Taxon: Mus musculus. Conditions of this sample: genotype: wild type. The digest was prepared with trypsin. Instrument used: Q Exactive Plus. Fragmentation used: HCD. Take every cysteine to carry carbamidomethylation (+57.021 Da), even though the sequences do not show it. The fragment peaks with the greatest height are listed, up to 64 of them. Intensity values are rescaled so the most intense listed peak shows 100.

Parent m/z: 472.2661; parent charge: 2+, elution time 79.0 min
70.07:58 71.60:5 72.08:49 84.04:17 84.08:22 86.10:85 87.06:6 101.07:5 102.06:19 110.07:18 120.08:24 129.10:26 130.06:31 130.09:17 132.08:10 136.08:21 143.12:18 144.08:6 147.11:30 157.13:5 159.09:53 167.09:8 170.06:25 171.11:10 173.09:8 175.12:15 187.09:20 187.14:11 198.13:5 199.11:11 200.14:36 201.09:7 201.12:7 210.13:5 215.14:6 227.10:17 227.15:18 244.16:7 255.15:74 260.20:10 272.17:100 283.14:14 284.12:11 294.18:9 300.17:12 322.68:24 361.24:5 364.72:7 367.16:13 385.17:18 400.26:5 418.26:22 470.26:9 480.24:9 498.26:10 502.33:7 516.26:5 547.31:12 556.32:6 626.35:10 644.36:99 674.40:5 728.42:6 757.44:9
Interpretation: WLPEGTLK, probability 0.99
Modifications: none
Elemental formula: C45H70N10O12
Intensity explained: 58%
Protein's organism: Mus musculus
Residues the ladder does not order: none
What each peak is: y1 +K = 147.11, y2 +L = 260.20, y3 +T = 361.24, y4 +G = 418.26, y5 +E = 547.31, y6 +P = 644.36, y6²⁺ = 322.68, y7 +L = 757.44, b2 +WL = 300.17, y1-H2O = 129.10, y1-NH3 = 130.09, y4-H2O = 400.26, y4-NH3²⁺ = 201.12, y6-H2O = 626.35, a2 = 272.17, internal TL-CO = 187.14, internal PE-CO = 199.11, internal TL = 215.14, internal PE = 227.10, internal PEG = 284.12, internal PEGT = 385.17, internal PEGTL = 498.26, imm. P = 70.07, imm. E-H2O = 84.04, imm. K-NH3 = 84.08, imm. L/I = 86.10, imm. E = 102.06, imm. W = 159.09